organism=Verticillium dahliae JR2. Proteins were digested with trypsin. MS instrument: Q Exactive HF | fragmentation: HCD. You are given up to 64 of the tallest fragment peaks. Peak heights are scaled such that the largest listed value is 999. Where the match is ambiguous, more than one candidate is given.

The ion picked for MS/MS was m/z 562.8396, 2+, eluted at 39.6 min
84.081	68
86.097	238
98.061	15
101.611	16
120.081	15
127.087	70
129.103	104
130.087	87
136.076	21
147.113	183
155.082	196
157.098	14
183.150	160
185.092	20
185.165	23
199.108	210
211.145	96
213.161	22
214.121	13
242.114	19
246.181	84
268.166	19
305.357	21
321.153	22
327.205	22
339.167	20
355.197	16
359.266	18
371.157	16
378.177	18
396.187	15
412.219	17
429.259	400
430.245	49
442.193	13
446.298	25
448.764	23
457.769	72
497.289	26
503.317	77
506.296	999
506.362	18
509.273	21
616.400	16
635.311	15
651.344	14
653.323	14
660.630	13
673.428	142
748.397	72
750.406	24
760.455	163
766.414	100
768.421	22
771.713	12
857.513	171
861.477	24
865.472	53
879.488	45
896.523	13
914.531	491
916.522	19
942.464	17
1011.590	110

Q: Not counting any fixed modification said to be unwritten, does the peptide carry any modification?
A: Nope.

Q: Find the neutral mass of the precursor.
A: The expression (m/z − 1.00728) × 2 evaluates to 1123.665 Da.

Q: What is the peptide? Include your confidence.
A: IPGPSGLGSLVK - 0.99

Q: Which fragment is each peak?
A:
- 84.081: imm. K-NH3
- 86.097: imm. L/I
- 127.087: internal-PG-CO
- 129.103: y1-H2O
- 130.087: y1-NH3
- 147.113: y1
- 155.082: internal-PG
- 157.098: internal-PS-CO
- 183.150: a2
- 185.092: internal-PS
- 185.165: internal-LV-CO
- 211.145: b2
- 213.161: internal-LV
- 242.114: internal-GPS
- 246.181: y2
- 268.166: b3
- 339.167: internal-PGPS
- 355.197: internal-PSGL
- 359.266: y3
- 396.187: internal-PGPSG
- 412.219: internal-PSGLG
- 429.259: y9++
- 446.298: y4
- 448.764: y10-H2O++
- 457.769: y10++
- 497.289: y11-H2O++
- 503.317: y5
- 506.296: y11++
- 509.273: b6
- 616.400: y6
- 673.428: y7
- 748.397: b9-H2O
- 760.455: y8
- 766.414: b9
- 857.513: y9
- 861.477: b10-H2O
- 879.488: b10
- 896.523: y10-H2O
- 914.531: y10
- 1011.590: y11

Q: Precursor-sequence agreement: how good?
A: The computed m/z is 562.8373; the error is therefore +4.0 ppm.

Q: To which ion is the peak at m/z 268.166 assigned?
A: m/z 268.166 corresponds to b3, i.e. the first 3 residues (IPG), charge 1+.

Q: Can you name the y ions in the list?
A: y1, y2, y3, y4, y5, y6, y7, y8, y9, y10 and y11.